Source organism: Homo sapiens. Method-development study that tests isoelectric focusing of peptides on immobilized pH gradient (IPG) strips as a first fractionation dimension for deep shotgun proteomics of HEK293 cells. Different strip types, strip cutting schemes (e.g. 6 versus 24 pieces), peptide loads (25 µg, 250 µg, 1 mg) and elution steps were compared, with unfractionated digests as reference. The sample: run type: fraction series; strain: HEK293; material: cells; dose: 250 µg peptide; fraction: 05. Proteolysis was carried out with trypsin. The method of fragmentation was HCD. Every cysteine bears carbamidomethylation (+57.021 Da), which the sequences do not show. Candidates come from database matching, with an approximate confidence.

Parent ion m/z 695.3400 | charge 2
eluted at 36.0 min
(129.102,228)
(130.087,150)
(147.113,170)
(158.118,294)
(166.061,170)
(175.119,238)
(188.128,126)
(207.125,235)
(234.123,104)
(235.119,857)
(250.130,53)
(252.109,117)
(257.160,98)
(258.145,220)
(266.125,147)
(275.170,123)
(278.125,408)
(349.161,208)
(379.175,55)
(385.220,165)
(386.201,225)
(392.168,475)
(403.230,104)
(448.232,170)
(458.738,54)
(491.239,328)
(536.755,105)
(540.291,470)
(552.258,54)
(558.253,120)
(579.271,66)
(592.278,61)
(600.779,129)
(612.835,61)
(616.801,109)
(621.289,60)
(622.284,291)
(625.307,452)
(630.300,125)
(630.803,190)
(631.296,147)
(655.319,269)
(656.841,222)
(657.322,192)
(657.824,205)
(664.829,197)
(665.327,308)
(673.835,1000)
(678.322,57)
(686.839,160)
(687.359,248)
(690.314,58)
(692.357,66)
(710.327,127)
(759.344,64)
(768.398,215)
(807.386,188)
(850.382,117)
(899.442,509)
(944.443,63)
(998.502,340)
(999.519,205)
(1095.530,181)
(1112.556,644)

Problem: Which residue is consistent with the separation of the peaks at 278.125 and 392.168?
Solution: Gap: 114.043 | Match: asparagine (N) | Residue mass: 114.043

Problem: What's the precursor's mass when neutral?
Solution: Take the m/z, subtract 1.00728, multiply what remains by 2, and you get 1388.665 Da.

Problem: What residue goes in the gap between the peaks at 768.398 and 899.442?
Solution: Measured gap 131.044 versus residue mass 131.040: a match to methionine (M).

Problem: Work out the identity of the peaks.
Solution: 129.102: y(1)-H2O+; 130.087: y(1)-NH3+; 147.113: y(1)+; 250.130: a(2)+; 252.109: int. HN; 257.160: y(2)-H2O+; 258.145: y(2)-NH3+; 266.125: int. HQ; 275.170: y(2)+; 278.125: b(2)+; 385.220: y(3)-H2O+; 386.201: y(3)-NH3+; 392.168: b(3)+; 403.230: y(3)+; 491.239: b(4)+; 540.291: y(4)+; 558.253: b(9)++; 616.801: y(10)-NH3++; 622.284: b(5)+; 625.307: y(10)++; 655.319: y(5)+; 768.398: y(6)+; 850.382: b(7)+; 899.442: y(7)+; 998.502: y(8)+; 1095.530: y(9)-NH3+; 1112.556: y(9)+

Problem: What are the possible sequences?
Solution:
- (+43.01)-PHNVMIDHQQK (0.99)

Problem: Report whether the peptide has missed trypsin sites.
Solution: No missed cleavages.

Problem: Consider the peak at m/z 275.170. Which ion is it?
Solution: It is y(2)+ at m/z 275.170: the last 2 residues (QK), charge 1+.

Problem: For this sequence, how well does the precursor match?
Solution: The calculated m/z is 695.3382, so the error is +2.5 ppm.

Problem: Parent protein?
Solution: Casein kinase II subunit alpha' (CSNK2A2, P19784), residues 160 to 170.